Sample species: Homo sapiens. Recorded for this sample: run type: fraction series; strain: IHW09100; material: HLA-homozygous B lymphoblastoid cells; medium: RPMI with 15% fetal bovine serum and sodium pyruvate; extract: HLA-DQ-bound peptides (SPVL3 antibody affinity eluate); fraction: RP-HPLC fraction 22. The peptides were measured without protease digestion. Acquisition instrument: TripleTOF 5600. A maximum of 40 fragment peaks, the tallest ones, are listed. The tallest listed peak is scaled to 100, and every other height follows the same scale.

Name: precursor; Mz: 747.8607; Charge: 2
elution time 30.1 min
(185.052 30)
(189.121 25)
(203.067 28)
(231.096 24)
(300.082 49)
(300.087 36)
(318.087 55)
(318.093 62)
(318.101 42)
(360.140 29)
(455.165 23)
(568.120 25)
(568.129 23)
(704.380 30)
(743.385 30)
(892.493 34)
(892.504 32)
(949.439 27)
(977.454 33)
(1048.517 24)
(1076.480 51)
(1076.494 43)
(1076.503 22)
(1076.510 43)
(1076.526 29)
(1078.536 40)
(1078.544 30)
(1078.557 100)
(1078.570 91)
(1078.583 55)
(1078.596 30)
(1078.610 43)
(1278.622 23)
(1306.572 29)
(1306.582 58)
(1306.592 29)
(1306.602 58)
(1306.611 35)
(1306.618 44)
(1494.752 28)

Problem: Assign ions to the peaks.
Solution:
| m/z | ion |
|---|---|
| 189.12 | y2 +LG |
| 892.49 | y8 |
| 1078.56 | y10 +GE |
| 203.07 | b2 +DS |
| 318.09 | b3 +D |
| 1076.50 | b10 |
| 1306.59 | b12 +TE |
| 300.08 | b3-H2O |
| 1048.52 | a10 |

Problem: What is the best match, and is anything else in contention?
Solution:
1. DSDVGEFRAVTELG	firm

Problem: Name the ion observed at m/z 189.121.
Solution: The ion at m/z 189.121 is y2, corresponding to the last 2 residues (LG), charge 1+.

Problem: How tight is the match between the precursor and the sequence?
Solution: Using the theoretical m/z of 747.8572, one obtains an error of +4.7 ppm.

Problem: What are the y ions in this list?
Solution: y2, y8 and y10.